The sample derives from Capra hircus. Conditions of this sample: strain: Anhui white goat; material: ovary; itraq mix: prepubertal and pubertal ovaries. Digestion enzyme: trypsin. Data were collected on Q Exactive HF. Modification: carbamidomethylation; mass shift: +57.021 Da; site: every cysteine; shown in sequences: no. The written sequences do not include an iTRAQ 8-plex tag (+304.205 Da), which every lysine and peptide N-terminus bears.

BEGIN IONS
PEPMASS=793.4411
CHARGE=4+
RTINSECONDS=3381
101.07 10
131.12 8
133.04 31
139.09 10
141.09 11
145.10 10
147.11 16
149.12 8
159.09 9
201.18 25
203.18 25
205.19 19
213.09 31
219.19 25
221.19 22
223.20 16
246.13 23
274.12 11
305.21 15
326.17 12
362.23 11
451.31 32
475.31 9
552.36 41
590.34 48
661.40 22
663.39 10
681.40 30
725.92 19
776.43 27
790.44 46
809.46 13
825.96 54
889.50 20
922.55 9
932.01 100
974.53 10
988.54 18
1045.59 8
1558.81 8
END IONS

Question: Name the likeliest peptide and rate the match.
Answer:
  GLDWIKEEAPDILCLQETK, firm

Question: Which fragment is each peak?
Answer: y_1+ (451.31), y_2+ (552.36), y_3+ (681.40), y_4+ (809.46), y_5+ (922.55), b_1+ (362.23), b_2+ (475.31), b_3+ (590.34), b_4+ (776.43), b_5+ (889.50), b_6++ (661.40), b_7++ (725.92), b_8++ (790.44), b_9++ (825.96), b_11++ (932.01), b_12++ (988.54), y_3-H2O+ (663.39), PD internal (213.09), LC-CO internal (246.13), LC internal (274.12), imm Q (101.07), imm C(cam) (133.04), imm W (159.09), whole tag (305.21)

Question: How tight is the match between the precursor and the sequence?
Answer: Expected m/z 793.4438; deviation -3.4 ppm.

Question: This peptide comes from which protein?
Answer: DNA repair nuclease/redox regulator APEX1 (APEX1, A0A452DU30), residues 80 to 98.

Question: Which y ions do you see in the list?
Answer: y1, y2, y3, y4 and y5.

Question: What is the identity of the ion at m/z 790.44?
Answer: That peak, m/z 790.44, is b_8++: the first 8 residues (GLDWIKEE), charge 2+.